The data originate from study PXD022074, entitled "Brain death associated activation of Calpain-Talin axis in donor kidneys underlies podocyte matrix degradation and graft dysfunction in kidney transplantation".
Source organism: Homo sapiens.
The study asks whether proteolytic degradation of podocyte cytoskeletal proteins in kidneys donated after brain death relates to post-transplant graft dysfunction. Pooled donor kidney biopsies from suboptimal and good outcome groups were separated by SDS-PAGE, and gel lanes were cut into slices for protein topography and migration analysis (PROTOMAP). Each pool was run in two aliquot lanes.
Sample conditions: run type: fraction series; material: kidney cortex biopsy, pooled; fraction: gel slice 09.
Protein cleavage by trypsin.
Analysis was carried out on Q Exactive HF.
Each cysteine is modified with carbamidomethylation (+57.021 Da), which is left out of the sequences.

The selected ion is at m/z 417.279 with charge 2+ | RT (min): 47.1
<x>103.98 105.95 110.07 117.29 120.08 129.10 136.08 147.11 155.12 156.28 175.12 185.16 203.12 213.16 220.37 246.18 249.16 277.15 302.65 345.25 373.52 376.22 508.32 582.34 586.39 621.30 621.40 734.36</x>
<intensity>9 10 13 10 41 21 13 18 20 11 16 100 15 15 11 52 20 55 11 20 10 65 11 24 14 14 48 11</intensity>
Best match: LVLYVVK
P(correct): 99%
PTMs: none | Elemental formula: C42H72N8O9 | Monoisotopic mass: 832.5422 Da | Explained intensity: 65% | Bond coverage: 5 of 6 | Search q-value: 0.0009 | From protein: 2-5A-dependent ribonuclease (RNASEL, Q05823) | Taxon: Homo sapiens
Annotated peaks: 129.10 = y(1)-H2O; 136.08 = immonium Y; 147.11 = y(1); 185.16 = a(2); 213.16 = b(2); 246.18 = y(2); 249.16 = internal LY-CO; 277.15 = internal LY; 345.25 = y(3); 376.22 = internal VLY; 508.32 = y(4); 621.40 = y(5)